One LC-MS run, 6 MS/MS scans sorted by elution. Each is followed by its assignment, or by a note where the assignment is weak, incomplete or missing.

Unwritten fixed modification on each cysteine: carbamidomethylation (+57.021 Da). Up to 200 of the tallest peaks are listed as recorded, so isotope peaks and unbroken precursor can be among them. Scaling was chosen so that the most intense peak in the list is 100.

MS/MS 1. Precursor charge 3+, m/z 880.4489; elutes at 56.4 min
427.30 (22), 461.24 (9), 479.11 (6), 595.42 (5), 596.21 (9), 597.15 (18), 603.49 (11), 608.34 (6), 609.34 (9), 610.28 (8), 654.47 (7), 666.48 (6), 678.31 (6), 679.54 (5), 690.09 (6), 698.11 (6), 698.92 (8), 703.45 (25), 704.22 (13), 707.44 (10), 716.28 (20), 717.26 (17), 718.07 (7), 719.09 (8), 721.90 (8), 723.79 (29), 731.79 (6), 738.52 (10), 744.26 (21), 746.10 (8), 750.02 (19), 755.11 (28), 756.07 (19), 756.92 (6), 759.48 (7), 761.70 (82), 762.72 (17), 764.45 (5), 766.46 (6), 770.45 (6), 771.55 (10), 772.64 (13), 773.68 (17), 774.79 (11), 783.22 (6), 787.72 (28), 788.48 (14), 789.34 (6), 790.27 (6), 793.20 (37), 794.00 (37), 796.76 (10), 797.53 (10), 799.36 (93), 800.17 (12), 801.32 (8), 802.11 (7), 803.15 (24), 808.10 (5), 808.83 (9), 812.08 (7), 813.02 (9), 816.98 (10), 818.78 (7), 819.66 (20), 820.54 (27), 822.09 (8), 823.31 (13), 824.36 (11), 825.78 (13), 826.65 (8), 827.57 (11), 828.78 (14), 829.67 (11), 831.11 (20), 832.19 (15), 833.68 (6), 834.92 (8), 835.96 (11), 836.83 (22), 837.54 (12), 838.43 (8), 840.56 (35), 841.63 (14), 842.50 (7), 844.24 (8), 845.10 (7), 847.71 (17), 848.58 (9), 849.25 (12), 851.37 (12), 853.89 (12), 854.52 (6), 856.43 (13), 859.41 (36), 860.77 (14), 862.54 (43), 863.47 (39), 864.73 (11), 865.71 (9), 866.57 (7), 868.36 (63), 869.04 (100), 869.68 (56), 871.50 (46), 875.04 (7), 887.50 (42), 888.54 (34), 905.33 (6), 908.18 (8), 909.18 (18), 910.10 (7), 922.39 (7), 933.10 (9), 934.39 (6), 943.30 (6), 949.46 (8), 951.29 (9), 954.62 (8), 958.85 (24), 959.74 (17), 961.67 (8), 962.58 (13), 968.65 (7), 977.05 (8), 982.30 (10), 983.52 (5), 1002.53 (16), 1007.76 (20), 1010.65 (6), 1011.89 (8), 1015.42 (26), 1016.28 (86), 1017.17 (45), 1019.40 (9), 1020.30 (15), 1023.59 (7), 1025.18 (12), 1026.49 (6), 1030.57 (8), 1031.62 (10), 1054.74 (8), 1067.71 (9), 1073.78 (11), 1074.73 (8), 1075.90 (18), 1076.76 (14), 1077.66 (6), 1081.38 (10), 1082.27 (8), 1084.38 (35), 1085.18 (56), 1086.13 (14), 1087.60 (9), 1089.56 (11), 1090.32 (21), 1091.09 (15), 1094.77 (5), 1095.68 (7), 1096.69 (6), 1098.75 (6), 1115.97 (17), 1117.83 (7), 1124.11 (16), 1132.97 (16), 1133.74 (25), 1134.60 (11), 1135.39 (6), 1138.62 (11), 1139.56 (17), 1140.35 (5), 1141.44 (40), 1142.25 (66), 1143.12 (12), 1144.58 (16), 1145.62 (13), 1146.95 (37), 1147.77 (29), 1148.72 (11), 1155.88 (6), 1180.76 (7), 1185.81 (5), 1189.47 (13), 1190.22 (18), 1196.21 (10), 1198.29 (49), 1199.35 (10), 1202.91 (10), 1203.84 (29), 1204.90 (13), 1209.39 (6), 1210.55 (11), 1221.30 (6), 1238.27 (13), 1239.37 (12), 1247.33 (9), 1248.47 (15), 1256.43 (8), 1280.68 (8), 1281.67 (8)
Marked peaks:
  461.24 y4
  603.49 y6 +AA
  887.50 y9 +GIN
  1002.53 y10 +N[+0.9840]
  1016.28 y20++
  1084.38 y21++ +H
  1141.44 y22++ +N
  761.70 y22+++
  1198.29 y23++ +I
  799.36 y23+++
  609.34 b5
  1095.68 b10
  1280.68 b12 +NA
  819.66 b15++ +SRN
  1090.32 b21++
  1146.95 b22++ +N
  1203.84 b23++ +L
  1247.33 b24++ +S
  1096.69 b10 isotope
Interpretation: MIINHNTSAINASRNN[+0.9840]GINAANLSK
Estimated probability: 70%
Could also be: MIINHNTSAIN[+0.9840]ASRNNGINAANLSK (5%)
Localization is not certain.

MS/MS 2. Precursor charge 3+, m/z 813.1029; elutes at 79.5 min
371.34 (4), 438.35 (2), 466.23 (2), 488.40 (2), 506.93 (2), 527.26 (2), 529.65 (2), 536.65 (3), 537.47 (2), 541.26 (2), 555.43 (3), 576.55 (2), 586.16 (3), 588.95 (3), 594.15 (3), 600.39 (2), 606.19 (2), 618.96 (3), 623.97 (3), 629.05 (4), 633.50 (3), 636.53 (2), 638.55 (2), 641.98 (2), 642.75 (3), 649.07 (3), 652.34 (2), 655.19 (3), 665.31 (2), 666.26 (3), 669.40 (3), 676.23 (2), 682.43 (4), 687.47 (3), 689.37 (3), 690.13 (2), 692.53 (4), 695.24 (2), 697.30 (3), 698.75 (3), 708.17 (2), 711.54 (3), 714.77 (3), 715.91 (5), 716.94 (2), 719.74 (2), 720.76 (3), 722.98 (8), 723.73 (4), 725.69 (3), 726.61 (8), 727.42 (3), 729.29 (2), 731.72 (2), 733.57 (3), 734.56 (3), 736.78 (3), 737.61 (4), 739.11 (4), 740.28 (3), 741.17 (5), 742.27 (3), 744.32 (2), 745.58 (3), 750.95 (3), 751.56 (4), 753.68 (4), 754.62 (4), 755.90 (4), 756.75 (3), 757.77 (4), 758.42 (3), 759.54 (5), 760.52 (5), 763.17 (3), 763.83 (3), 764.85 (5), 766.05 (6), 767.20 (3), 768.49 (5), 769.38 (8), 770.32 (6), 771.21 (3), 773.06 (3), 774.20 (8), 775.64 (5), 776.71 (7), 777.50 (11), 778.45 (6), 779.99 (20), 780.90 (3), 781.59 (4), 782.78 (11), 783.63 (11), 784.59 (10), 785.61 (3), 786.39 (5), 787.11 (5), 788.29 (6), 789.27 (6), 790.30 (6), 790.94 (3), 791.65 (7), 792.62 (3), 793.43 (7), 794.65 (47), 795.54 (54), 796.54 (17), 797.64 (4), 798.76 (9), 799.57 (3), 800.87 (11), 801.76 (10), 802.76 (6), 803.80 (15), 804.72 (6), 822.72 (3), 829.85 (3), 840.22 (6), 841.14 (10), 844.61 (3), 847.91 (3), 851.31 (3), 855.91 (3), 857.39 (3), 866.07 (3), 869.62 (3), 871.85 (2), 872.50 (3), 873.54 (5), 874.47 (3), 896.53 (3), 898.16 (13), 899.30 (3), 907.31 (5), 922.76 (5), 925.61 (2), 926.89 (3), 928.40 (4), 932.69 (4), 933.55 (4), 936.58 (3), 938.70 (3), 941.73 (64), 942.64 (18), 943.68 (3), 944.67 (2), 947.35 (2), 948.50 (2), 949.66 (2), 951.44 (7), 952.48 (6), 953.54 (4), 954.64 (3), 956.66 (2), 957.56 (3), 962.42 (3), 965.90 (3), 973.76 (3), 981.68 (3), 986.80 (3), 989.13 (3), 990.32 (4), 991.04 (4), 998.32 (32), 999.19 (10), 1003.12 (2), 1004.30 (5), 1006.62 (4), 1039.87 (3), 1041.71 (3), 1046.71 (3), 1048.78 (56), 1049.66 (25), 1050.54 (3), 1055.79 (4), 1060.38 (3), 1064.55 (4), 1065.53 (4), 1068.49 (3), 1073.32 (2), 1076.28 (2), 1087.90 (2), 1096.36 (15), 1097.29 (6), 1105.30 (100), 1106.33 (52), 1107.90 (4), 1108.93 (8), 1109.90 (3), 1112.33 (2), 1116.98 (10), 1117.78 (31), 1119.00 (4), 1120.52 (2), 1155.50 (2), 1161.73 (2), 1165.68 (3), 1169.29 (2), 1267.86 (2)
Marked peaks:
  951.44 y8
  1064.55 y9 +L
  782.78 y14++
  898.16 y16++ +DD
  941.73 y17++ +S
  998.32 y18++ +I
  1048.78 y19++ +T
  1105.30 y20++ +L
  779.99 y21+++ +K
  555.43 b5
  872.50 b8 +SDD
  1116.98 b20++
Interpretation: VKLTISDDLGQTTLEVFKEDGK isolated at M+1
Estimated probability: 99%

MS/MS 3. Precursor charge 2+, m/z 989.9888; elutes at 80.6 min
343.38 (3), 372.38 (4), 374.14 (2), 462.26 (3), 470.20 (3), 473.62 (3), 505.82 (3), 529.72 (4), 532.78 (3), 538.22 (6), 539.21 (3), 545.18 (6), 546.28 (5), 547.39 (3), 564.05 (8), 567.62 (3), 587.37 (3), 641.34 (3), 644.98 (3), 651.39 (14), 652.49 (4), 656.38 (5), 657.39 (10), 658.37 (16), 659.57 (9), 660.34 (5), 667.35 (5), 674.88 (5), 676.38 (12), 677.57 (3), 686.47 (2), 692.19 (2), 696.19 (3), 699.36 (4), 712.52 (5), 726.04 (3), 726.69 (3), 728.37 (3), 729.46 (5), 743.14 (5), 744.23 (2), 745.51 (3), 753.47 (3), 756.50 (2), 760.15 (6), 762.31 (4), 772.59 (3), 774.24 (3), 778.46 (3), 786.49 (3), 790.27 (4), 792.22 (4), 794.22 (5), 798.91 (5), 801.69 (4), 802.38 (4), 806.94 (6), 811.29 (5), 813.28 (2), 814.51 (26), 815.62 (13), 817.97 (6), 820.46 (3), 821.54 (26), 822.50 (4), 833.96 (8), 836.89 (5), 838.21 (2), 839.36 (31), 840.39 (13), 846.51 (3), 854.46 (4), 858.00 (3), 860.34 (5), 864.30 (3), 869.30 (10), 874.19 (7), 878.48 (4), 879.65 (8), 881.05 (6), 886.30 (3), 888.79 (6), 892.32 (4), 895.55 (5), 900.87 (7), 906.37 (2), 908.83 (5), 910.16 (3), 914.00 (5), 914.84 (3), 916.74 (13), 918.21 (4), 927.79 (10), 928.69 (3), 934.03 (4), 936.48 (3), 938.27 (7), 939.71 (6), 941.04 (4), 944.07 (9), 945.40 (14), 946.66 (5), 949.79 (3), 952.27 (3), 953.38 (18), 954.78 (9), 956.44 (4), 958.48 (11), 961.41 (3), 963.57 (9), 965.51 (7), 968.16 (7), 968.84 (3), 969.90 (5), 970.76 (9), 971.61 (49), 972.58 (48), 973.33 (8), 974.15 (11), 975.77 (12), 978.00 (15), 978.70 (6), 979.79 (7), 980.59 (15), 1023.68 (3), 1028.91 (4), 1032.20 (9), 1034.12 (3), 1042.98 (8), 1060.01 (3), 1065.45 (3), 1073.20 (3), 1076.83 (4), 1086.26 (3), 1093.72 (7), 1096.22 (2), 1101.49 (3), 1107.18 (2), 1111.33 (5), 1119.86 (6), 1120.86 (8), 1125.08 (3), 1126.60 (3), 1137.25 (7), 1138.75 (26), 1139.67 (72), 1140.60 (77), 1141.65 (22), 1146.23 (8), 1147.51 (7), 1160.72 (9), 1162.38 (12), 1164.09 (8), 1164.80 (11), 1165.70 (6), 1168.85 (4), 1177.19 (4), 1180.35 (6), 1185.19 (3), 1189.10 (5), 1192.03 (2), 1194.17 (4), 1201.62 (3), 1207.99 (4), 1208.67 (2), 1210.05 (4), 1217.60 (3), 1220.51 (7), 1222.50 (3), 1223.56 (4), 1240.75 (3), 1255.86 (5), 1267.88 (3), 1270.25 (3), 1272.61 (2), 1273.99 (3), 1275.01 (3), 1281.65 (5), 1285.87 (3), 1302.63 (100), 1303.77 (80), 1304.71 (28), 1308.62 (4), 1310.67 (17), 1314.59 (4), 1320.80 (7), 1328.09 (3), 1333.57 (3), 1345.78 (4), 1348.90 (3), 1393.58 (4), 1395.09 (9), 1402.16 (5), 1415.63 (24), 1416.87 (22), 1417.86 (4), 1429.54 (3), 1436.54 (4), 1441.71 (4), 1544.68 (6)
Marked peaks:
  538.22 y4
  651.39 y5 +L
  814.51 y6 +Y
  1139.67 y9 +PDI
  1302.63 y10 +Y
  1415.63 y11 +I
  676.38 b6
  839.36 b7 +Y
  936.48 b8 +P
  1164.80 b10 +DI
  658.37 b6-H2O
  821.54 b7-H2O
  1310.67 b11-NH3
  980.59 p-H2O++
  652.49 y5 isotope
  677.57 b6 isotope
  815.62 y6 isotope
  840.39 b7 isotope
  1165.70 b10 isotope
  1303.77 y10 isotope
Interpretation: TADFQIYPDIYLNNYK isolated at M+1
Estimated probability: 99%

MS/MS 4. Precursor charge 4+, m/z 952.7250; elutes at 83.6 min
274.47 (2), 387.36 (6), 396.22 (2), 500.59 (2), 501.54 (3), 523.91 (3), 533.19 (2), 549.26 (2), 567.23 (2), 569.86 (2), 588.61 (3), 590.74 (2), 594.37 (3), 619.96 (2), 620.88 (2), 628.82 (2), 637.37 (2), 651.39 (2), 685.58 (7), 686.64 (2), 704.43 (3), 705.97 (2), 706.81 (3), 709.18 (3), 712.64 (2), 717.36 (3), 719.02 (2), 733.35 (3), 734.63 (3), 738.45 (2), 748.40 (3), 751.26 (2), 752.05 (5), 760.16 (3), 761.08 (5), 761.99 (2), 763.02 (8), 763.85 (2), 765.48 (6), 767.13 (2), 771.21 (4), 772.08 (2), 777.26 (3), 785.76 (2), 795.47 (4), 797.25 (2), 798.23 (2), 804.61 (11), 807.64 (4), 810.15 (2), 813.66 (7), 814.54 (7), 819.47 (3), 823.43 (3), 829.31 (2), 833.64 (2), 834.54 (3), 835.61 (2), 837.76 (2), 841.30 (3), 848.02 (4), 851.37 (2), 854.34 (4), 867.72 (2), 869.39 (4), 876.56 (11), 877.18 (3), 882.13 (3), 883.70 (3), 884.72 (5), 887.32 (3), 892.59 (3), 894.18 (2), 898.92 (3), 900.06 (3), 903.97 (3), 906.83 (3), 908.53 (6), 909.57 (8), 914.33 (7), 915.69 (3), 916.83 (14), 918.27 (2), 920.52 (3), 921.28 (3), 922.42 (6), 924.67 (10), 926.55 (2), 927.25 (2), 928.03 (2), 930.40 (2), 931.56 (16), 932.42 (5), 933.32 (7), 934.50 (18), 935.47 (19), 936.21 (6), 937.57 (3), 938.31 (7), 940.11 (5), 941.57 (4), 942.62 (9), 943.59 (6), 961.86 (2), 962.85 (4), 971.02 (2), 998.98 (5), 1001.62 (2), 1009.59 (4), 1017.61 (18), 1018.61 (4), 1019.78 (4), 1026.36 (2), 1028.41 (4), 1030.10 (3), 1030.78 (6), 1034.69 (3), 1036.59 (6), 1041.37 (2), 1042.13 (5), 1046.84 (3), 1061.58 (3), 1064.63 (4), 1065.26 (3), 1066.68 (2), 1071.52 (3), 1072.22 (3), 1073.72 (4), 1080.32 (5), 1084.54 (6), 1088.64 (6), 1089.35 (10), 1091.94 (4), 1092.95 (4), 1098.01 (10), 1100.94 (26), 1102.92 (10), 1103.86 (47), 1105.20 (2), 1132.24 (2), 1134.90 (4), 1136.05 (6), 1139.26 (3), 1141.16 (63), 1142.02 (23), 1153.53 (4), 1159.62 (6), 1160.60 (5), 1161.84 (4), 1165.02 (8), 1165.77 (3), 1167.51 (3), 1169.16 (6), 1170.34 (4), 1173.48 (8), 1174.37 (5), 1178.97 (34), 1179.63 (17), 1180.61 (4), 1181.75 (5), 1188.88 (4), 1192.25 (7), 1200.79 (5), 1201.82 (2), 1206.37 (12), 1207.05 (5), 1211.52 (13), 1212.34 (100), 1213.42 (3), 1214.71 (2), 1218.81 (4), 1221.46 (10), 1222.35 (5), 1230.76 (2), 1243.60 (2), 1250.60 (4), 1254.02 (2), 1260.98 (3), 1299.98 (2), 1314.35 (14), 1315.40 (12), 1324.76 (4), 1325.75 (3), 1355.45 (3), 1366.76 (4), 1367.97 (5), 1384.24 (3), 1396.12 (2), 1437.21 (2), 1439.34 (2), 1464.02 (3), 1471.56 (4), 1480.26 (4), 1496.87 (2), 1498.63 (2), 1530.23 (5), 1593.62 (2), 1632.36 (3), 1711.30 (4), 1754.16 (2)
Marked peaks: no assignments
Interpretation: no reliable match

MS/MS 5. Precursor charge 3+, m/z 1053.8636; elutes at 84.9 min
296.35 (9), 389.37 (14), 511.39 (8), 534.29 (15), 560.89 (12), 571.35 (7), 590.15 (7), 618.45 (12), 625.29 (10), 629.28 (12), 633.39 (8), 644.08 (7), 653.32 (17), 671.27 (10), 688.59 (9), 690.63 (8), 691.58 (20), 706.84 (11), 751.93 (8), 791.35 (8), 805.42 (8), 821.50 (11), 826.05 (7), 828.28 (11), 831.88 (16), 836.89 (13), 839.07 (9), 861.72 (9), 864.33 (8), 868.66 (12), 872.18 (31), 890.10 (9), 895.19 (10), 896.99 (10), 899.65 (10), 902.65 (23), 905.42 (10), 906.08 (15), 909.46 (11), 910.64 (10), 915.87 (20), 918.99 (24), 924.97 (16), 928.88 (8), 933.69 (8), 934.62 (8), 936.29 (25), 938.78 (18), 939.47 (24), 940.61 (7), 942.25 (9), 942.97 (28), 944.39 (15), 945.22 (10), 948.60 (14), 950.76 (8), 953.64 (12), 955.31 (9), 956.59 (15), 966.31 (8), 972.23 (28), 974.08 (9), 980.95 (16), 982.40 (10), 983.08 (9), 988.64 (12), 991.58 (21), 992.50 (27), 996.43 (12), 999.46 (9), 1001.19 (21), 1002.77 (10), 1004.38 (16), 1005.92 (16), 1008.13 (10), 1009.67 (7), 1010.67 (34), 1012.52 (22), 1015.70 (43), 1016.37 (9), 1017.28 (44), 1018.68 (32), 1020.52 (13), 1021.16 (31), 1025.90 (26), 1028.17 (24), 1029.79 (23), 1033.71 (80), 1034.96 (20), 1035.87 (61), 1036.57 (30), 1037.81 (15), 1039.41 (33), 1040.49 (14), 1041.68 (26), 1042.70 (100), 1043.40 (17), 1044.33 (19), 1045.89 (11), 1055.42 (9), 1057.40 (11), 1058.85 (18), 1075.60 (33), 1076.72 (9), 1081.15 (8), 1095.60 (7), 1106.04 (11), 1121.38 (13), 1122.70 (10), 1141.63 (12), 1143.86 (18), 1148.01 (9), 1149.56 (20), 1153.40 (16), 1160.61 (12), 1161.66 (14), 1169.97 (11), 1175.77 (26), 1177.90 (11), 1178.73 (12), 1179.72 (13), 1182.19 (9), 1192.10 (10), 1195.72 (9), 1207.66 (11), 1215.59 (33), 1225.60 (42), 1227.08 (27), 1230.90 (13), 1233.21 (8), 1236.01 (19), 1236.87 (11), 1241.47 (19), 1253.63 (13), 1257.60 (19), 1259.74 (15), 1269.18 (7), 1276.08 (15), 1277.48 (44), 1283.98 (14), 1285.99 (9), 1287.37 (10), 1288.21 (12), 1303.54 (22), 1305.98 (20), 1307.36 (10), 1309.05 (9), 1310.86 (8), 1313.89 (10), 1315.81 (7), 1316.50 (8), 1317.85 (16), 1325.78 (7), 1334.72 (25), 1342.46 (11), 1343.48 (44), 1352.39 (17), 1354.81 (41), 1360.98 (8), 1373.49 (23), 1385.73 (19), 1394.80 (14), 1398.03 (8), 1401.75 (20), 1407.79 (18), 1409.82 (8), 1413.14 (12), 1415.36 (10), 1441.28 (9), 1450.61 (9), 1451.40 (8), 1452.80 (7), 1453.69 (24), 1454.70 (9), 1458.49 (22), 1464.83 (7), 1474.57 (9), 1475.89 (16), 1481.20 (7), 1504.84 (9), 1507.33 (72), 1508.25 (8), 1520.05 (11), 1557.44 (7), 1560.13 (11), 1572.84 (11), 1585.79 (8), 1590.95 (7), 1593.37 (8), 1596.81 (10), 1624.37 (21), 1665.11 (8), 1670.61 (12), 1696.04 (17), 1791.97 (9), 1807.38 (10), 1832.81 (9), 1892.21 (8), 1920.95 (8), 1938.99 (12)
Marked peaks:
  389.37 y3 +EIK
  1020.52 y10
  1121.38 y11 +T
  590.15 y12++ +G
  1464.83 y15 +NTA
  1042.70 y20++
  1149.56 y22++ +TI
  1075.60 b10
  805.42 y16-H2O++
  1033.71 y20-H2O++
  571.35 b5-NH3
  1010.67 b19-H2O++
  1225.60 b23-H2O++
  1385.73 b27++ or b13-H2O
  1076.72 b10 isotope
Interpretation: DLVFLTDGTITVQQYNTAGTSLEGSASEIK isolated at M+1
Estimated probability: 20%
Could also be: DLVFLTDGTITVQQ[+0.9840]YNTAGTSLEGSASEIK (20%); DLVFLTDGTITVQQYN[+0.9840]TAGTSLEGSASEIK (15%); DLVFLTDGTITVQ[+0.9840]QYNTAGTSLEGSASEIK (15%)

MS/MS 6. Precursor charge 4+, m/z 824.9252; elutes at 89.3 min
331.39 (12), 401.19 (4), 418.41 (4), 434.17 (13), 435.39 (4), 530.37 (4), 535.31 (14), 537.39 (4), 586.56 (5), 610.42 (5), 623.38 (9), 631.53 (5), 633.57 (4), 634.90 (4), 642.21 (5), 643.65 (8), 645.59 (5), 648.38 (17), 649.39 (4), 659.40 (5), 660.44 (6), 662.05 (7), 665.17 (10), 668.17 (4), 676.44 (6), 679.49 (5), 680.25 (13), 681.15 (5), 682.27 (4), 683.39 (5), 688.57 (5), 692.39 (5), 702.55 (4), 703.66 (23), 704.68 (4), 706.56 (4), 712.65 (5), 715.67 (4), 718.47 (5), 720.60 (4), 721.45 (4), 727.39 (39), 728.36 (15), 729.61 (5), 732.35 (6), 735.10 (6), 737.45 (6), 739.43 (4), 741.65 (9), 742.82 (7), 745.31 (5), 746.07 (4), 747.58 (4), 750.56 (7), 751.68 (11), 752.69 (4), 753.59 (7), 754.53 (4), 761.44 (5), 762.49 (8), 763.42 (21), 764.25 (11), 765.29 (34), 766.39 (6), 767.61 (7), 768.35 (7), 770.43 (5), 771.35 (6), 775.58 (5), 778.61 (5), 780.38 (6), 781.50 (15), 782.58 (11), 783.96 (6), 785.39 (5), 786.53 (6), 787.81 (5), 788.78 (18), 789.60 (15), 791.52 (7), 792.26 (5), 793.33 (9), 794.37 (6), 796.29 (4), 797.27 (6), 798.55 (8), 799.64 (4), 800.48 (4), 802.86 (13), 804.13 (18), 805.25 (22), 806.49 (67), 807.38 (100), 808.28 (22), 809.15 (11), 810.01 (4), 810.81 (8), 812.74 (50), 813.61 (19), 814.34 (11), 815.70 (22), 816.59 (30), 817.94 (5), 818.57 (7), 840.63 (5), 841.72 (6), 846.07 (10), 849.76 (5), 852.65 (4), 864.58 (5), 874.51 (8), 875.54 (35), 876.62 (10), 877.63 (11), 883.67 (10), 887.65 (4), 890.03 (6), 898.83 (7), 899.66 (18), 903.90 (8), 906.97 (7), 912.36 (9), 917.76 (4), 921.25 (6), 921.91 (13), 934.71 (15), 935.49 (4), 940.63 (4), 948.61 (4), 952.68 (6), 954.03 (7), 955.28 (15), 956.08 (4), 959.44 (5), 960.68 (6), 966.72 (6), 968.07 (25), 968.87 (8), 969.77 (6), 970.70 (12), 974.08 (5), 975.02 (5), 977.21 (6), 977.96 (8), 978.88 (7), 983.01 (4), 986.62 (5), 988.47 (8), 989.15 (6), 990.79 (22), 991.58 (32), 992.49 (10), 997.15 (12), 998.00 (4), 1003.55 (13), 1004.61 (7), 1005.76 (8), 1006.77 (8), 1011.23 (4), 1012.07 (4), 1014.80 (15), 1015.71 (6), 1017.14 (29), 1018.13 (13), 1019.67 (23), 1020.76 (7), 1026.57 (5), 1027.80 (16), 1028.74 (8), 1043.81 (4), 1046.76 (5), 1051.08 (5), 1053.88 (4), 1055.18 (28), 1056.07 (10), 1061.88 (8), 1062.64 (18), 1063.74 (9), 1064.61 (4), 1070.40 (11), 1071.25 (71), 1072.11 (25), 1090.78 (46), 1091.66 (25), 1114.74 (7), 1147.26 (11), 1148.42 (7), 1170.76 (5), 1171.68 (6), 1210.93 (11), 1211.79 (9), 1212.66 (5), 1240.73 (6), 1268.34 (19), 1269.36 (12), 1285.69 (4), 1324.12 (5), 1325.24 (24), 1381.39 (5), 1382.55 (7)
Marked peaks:
  434.17 y4
  535.31 y5 +T
  648.38 y6 +L
  761.44 y7 +I
  875.54 y9 +GG
  1003.55 y10 +Q
  1285.69 b12
  934.71 b18++
  1019.67 b20++ +IG
  1090.78 b22++ +AA
  1147.26 b23++ +I
  1268.34 b26++ +QGG
  649.39 y6 isotope
  876.62 y9 isotope
  1004.61 y10 isotope
Interpretation: DIFGQDPNKGVNPDEAVAIGAAIQGGILTGETK isolated at M+1
Estimated probability: 90%

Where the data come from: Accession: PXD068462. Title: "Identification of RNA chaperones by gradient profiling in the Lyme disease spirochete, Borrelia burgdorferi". Taxon: Borreliella burgdorferi. Cell lysate separated on 10-40% glycerol gradient into 20 fractions; filter-aided SDS/urea digestion with trypsin, C18 desalting; nanoAcquity BEH C18 nanoLC, LTQ Orbitrap Velos, top-10 data-dependent CID, label-free. Experimental condition: run type: fraction series; strain: B31-5A4; material: cell lysate; medium: BSK-II medium; extract: glycerol gradient 10-40% fraction; fraction: fraction 2. The proteins were cleaved with trypsin. Instrument: LTQ Orbitrap Velos, CID. Fragments were measured at unit resolution, so match them within 0.5 m/z.